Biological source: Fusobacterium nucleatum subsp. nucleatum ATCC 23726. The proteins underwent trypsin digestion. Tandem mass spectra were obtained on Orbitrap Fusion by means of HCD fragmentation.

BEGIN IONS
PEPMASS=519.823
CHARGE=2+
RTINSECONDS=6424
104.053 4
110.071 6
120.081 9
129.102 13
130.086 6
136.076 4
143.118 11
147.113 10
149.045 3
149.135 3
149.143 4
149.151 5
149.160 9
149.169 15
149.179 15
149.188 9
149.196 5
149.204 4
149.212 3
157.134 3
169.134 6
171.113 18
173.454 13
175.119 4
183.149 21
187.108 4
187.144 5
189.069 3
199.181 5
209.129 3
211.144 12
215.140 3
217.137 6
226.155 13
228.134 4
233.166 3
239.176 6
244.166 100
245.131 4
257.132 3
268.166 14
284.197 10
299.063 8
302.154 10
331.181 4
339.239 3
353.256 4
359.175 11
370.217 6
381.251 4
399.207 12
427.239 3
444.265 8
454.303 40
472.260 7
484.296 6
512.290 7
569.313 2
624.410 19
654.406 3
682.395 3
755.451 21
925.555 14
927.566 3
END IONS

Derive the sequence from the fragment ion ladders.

The precursor sits at m/z 519.823 with charge 2+, so the neutral mass is 1037.631 Da.

Beginning at water plus a proton (19.018), read the y ions from the C-terminus:
y1 147.113: +128.095 = K
y2 244.166: +97.053 = P
y4 454.303: +210.137 = maybe L/I + P; order not shown
y6 624.410: +170.107 = maybe A + V, or G + L/I; order not shown
y7 755.451: +131.041 = M
y9 925.555: +170.104 = maybe A + V, or G + L/I; order not shown
Delta mass, final y ion to intact peptide (MH+): 113.08 = L/I

Here is the b series, read from the N-terminus and starting from a proton (1.007):
b2 171.113: +170.106 = maybe A + V, or G + L/I; order not shown
b3 284.197: +113.084 = L/I
b5 472.260: +188.063 = maybe G + M, or S + T; order not shown
b7 682.395: +210.135 = maybe L/I + P; order not shown
From the end of the b ladder to the whole peptide (MH+, less water): 338.23 = residues not identified by this step

Given the precursor mass, the b ion at 171.113 and the y ion at 925.555 break bonds that are 57.02 apart: G
Given the precursor mass, the b ion at 472.260 and the y ion at 624.410 break bonds that are 57.02 apart: G
Given the precursor mass, the b ion at 472.260 and the y ion at 454.303 break bonds that are 113.08 apart: L/I
Given the precursor mass, the b ion at 682.395 and the y ion at 454.303 break bonds that are 97.05 apart: P
Given the precursor mass, the b ion at 682.395 and the y ion at 244.166 break bonds that are 113.08 apart: L/I

The matched peptide reads IGIMGIPIPK and has a calculated mass of 1037.631 Da. The steps do not tell L from I, so the letters chosen there are not shown by the ladders.

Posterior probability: 99%
Identified fragments: 104.05 (immonium M); 129.10 (y1-H2O); 130.09 (y1-NH3); 143.12 (a2); 147.11 (y1); 171.11 (b2); 183.15 (internal-IP-CO); 189.07 (internal-MG); 211.14 (internal-IP); 217.14 (internal-IM-CO); 226.16 (y2-H2O); 244.17 (y2); 245.13 (internal-IM); 268.17 (internal-GIP); 284.20 (b3); 302.15 (internal-GIM); 339.24 (y3-H2O); 359.18 (internal-GIMG); 381.25 (internal-GIPI); 399.21 (internal-MGIP); 444.27 (a5); 454.30 (y4); 472.26 (b5); 624.41 (y6); 654.41 (a7); 682.40 (b7); 755.45 (y7); 925.56 (y9)